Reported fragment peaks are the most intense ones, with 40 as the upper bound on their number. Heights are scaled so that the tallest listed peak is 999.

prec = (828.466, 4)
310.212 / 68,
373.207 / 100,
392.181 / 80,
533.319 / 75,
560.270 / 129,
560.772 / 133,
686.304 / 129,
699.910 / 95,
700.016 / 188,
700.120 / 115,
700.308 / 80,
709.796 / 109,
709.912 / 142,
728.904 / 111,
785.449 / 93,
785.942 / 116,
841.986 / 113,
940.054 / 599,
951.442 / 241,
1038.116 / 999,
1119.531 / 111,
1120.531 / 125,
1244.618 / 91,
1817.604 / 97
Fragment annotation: 728.90: y14^2, 785.45: y15^2, 841.99: y16^2, 940.05: y18^2, 1038.12: y20^2, 686.30: b6, 392.18: b7^2, 951.44: b9, 1119.53: b11-H2O, 1120.53: b11-NH3, 560.27: b11-H2O^2, 560.77: b11-NH3^2, 310.21: internal PVL
Candidate: DSEKPEPPAVSVPVPVLLGNLSGPGLSRPFVR
Confidence in the match: 0.90
Lower-ranked matches: none close
Modifications: none
Elemental formula: C150H244N40O44
Monoisotopic mass: 3309.8085 Da
Bond coverage: 8 of 31
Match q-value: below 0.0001
Source protein: Protein MON2 homolog (Mon2, Q80TL7)
Location: 1179-1210
Species: Mus musculus
Measured neutral mass: 3309.835 Da

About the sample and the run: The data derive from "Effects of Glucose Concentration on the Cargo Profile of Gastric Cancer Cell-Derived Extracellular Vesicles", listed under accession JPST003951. The sample was sourced from Mus musculus. The sample: strain: GAN-KP gastric cancer cells; material: extracellular vesicles from conditioned medium. Digested with trypsin. Source instrument: Q Exactive.